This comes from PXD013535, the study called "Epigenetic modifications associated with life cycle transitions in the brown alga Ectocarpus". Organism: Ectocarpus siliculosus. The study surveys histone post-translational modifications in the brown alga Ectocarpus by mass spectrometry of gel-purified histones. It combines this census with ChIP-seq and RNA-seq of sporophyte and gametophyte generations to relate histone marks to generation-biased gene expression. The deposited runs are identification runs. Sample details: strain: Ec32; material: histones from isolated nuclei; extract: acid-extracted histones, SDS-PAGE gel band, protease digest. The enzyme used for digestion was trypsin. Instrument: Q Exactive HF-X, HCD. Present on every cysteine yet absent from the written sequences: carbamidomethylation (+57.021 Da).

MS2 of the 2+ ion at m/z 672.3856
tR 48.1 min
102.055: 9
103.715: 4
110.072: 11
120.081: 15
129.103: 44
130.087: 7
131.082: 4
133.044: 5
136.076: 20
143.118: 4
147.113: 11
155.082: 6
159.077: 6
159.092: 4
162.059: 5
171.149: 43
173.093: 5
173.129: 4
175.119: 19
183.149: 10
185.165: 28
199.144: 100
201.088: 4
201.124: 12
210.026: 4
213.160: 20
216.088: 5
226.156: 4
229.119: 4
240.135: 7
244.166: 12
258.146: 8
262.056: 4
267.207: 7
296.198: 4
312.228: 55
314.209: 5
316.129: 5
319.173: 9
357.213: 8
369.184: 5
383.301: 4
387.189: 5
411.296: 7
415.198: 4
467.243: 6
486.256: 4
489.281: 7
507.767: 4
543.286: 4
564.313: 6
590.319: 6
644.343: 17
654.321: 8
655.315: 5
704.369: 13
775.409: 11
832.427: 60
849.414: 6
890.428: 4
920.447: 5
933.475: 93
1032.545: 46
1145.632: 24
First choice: VVIVTGANTGIGSR
Certainty: 0.99
Modified residues: none
Molecular formula: C57H102N18O19
Calculated mass: 1342.7569 Da
Precursor error: -0.2 ppm
Bonds covered: 9 of 13
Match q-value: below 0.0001
Precursor neutral mass: 1342.757 Da
Residues whose order the peaks leave open: N8-T9, G10-I11, G12-S13
Peaks accounted for:
ion	m/z
y1	175.119
y3	319.173
y5	489.281
y7	704.369
y8	775.409
y9	832.427
y10	933.475
y10^2	467.243
y11	1032.545
y12	1145.632
b2	199.144
b3	312.228
b4	411.296
y11-H2O^2	507.767
y12-H2O^2	564.313
a2	171.149
a4	383.301
int TG-CO	131.082
int TG	159.077
int VT-CO	173.129
int VI-CO	185.165
int VT	201.124
int VI	213.160
int VTG-H2O	240.135
int VTG	258.146
int IVT-H2O	296.198
int IVT	314.209